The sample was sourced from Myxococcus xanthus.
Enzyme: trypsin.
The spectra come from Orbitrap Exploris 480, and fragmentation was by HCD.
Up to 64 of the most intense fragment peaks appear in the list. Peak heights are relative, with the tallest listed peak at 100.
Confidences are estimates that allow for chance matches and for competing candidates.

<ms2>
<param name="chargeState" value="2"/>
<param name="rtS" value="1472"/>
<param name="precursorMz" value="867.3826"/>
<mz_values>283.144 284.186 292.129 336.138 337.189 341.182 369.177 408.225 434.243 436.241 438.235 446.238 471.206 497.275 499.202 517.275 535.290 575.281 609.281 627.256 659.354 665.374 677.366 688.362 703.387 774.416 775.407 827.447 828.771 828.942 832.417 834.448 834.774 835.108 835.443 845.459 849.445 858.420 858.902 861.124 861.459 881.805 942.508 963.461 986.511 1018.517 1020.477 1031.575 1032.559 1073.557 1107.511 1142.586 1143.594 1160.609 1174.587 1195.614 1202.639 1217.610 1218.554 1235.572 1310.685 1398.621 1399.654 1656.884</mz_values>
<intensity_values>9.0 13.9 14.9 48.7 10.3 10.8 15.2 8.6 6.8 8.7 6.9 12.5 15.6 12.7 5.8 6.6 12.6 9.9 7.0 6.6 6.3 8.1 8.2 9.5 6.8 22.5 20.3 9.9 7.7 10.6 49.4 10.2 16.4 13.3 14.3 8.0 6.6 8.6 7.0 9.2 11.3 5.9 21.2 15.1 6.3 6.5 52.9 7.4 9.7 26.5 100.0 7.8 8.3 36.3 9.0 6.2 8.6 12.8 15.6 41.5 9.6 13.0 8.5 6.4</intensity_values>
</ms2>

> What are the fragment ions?
446.24 is y4, 575.28 is y5 +E, 688.36 is y6 +L, 775.41 is y7 +S, 832.42 is y8 +G, 963.46 is y9 +M, 1020.48 is y10 +G, 1107.51 is y11 +S, 1235.57 is y12 +Q, 1398.62 is y13 +Y, 336.14 is b3 +MGF, 499.20 is b4 +Y, 627.26 is b5 +Q, 1218.55 is y12-NH3, 609.28 is y12-H2O²⁺, 471.21 is a4, 292.13 is int YQ

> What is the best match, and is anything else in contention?
MGFYQSGMGSLEAEAR (99%)

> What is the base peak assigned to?
Ion y11 is the peak at m/z 1107.511: the last 11 residues (SGMGSLEAEAR), charge 1+.

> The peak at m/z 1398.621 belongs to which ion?
m/z 1398.621 is identified as y13, representing the last 13 residues (YQSGMGSLEAEAR), charge 1+.

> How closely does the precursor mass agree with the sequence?
The deviation from the calculated m/z of 867.3847 is -2.4 ppm.

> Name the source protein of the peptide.
Peptidase M16 (BHS09_05870, A0AAE6FWR2), residues 428 to 443 (not unique: other genes encoding it, 1).